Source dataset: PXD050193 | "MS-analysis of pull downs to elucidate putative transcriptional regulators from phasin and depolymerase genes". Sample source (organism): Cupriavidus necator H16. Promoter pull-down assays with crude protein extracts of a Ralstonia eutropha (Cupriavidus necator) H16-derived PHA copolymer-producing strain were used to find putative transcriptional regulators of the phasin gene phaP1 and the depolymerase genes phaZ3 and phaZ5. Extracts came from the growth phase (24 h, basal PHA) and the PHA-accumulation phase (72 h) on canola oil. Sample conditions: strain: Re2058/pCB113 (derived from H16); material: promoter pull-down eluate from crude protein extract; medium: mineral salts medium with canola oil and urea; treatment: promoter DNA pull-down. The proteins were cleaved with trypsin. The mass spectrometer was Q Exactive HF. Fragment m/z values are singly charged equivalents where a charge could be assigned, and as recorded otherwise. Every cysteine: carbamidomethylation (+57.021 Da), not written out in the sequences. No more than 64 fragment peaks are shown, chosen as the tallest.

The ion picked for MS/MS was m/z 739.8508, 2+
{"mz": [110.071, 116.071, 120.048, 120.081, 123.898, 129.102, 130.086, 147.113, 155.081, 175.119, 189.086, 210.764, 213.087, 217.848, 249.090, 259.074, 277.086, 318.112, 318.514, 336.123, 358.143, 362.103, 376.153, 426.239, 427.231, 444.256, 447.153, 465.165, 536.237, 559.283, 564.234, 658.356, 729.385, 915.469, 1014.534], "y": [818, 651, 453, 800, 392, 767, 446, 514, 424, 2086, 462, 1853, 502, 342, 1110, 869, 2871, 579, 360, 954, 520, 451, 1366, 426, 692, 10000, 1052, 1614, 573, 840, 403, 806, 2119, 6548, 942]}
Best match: STM(+15.99)EVWAVDPTAR
Est. probability: 0.99
PTMs: oxidation on M3 | Monoisotopic mass: 1477.6871 Da | Error: -0.1 ppm | Matched intensity: 81% | Backbone bonds with an ion: 9 of 12 | Protein's organism: Cupriavidus necator
Assignments: 444.256 is y4 | 915.469 is y8 | 277.086 is int M(+15.99)E | 729.385 is y7 | 175.119 is y1 | 465.165 is b4 | 376.153 is int M(+15.99)EV | 249.090 is int TM(+15.99) | 447.153 is b4-H2O | 336.123 is b3 | 1014.534 is y9 | 259.074 is int M(+15.99)E-H2O | 559.283 is y5 | 658.356 is y6 | 427.231 is y4-NH3 | 318.112 is b3-H2O | 536.237 is a5 | 358.143 is int M(+15.99)EV-H2O | 213.087 is int DP | 189.086 is b2 | 564.234 is b5